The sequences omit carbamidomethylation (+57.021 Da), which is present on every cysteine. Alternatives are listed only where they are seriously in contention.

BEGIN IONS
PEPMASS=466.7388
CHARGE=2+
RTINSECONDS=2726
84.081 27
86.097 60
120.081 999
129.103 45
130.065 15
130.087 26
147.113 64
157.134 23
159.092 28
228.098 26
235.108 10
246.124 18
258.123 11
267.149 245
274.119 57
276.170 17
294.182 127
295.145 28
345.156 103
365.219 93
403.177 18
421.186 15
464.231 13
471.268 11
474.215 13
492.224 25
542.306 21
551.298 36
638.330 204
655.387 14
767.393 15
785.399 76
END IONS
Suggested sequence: FFSWAFK
Chance of being right: 0.99
PTMs: none
Formula: C50H61N9O9
Theoretical neutral mass: 931.4592 Da
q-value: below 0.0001
Measured neutral mass: 931.463 Da
Residues the ladder does not order: none
Peak annotations:
- 147.113: y1 +K
- 294.182: y2 +F
- 365.219: y3 +A
- 551.298: y4 +W
- 638.330: y5 +S
- 785.399: y6 +F
- 295.145: b2 +FF
- 129.103: y1-H2O
- 130.087: y1-NH3
- 276.170: y2-H2O
- 767.393: y6-H2O
- 267.149: a2
- 235.108: int. FS
- 246.124: int. SW-CO
- 258.123: int. WA
- 274.119: int. SW
- 345.156: int. SWA
- 403.177: int. FSW-H2O
- 421.186: int. FSW
- 492.224: int. FSWA
- 84.081: imm K-NH3
- 120.081: imm F
- 159.092: imm W

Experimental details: The sample was obtained from Burkholderia sp. H5.7(2011). Conditions of this sample: strain: SRS-46; genome: SAMN08567954; material: cells; treatment: untreated (no uranium); dose: 0 µM uranium; time: 1 day; medium: 4 M medium with 0.04% yeast extract. Cleavage enzyme: trypsin. Mass spectrometer used: Q Exactive.